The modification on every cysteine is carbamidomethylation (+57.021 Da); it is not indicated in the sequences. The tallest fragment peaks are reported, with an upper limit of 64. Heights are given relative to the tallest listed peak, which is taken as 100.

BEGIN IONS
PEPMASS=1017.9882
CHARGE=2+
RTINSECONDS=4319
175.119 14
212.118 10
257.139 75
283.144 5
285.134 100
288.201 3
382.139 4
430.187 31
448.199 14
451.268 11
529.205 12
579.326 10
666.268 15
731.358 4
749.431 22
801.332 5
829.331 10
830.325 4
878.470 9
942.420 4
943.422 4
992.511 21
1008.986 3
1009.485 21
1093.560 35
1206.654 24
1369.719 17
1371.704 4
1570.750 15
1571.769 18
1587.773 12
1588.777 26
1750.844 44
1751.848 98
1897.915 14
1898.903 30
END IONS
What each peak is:
m/z 175.12: y1
m/z 257.14: a2
m/z 285.13: b2
m/z 288.20: y2
m/z 382.14: YW[Dioxidation] internal
m/z 430.19: b3-H2O
m/z 448.20: b3
m/z 451.27: y3
m/z 529.21: FYW[Dioxidation] internal
m/z 579.33: y4
m/z 666.27: b4
m/z 749.43: y6
m/z 801.33: a5
m/z 829.33: b5
m/z 878.47: y7
m/z 942.42: b6
m/z 943.42: b6 iso1
m/z 992.51: y8
m/z 1008.99: precursor-H2O^2
m/z 1009.49: precursor-NH3^2
m/z 1093.56: y9
m/z 1206.65: y10
m/z 1369.72: y11
m/z 1570.75: y12-NH3
m/z 1587.77: y12
m/z 1750.84: y13
m/z 1897.92: y14
m/z 1898.90: y14 iso1
Top candidate: HFYW[Dioxidation]YLTNEGIQYLR
Assignment confidence: 90%
Mods: dioxidation on W4
Formula: C97H131N23O26
Calculated mass: 2033.9636 Da
Mass error: -0.8 ppm
Intensity explained: 77%
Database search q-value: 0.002
Order not shown by the fragments: G10-I11

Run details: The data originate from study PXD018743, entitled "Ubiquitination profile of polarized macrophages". The origin of the sample is Mus musculus. Conditions of this sample: material: macrophages; treatment: interleukin-4; extract: K-ε-GG ubiquitin remnant peptide enrichment. Proteins were digested with trypsin. Spectra were recorded on Q Exactive using HCD fragmentation.